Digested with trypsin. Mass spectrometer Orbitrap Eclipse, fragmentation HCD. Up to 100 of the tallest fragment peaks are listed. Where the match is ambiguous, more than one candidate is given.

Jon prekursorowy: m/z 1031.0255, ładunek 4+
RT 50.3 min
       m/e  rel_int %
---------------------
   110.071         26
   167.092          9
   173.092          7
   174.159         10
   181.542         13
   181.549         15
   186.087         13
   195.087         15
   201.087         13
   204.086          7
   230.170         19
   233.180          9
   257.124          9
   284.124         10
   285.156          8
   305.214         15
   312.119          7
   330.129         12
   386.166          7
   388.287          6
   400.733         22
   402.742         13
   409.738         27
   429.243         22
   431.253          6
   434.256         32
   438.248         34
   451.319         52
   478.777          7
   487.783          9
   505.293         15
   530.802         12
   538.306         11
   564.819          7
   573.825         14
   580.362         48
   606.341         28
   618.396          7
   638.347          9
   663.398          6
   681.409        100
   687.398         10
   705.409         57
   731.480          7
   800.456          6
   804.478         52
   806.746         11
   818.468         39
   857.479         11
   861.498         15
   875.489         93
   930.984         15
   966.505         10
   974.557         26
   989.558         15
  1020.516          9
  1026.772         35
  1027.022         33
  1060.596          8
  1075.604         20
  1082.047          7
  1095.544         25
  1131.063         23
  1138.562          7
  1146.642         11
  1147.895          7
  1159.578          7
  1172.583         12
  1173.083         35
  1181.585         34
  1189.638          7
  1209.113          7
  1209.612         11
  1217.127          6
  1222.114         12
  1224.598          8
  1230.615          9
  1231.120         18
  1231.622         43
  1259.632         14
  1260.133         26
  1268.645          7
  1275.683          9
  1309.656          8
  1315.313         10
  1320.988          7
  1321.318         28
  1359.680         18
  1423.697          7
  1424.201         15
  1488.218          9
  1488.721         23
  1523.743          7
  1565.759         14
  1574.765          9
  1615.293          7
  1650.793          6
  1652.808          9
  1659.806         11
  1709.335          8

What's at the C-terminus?
Lysine [K].

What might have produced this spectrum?
1. (tmtpro)-EATVVGQAEEATVDRAEEATVGQAEEATVGHTEK(tmtpro) (secure)

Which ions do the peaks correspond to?
681.409 y3, 875.489 y5, 705.409 b4, 804.478 b5, 451.319 y1, 580.362 y2, 1231.622 b21++ 13C, 818.468 y4, 1026.772 p-NH3++++, 1173.083 b20-NH3++, 1181.585 b20++, 438.248 y5++, 1027.022 p-NH3++++ 13C, 434.256 b1, 606.341 b3, 409.738 y4++, 1260.133 b22++ 13C, 974.557 y6, 110.071 H immonium, 1095.544 b18++, 1488.721 b26++ 13C, 1131.063 b19++, 429.243 y5-H2O++, 400.733 y4-H2O++, 1075.604 y7, 1231.120 b21++, 930.984 b15++, 305.214 tag ion, 505.293 b2, 195.087 int GH, 861.498 b6, 1424.201 b25++ 13C, 989.558 b7, 1259.632 b22++, 573.825 y8++, 1565.759 b28-NH3++, 186.087 int GQ, 201.087 int AE, 1172.583 y31+++, 1222.114 b21-H2O++, 330.129 int AEE, 857.479 y5-H2O, 538.306 y7++, 1209.612 y20++ 13C, 1146.642 y8, 966.505 b16++, 687.398 b4-H2O, 257.124 int GQA, 487.783 y6++, 638.347 y9++, 1488.218 b26++, 167.092 int GH-CO, 1275.683 y9, 285.156 int VGQ, 1060.596 b8, 1189.638 b9, 1615.293 b29-NH3++, 1523.743 b27++, 173.092 int AT, 478.777 y6-H2O++, 1423.697 b25++, 1209.113 y20++, 312.119 int AEE-H2O, 564.819 y8-H2O++, 386.166 int GQAE, 1650.793 y29-NH3++, 663.398 y3-H2O, 800.456 y4-H2O

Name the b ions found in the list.
b1, b2, b3, b4, b5, b6, b7, b8, b9, b15, b16, b18, b19, b20, b21, b22, b25, b26 and b27.

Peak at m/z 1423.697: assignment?
At m/z 1423.697: b25++, corresponding to the first 25 residues (EATVVGQAEEATVDRAEEATVGQAE), charge 2+.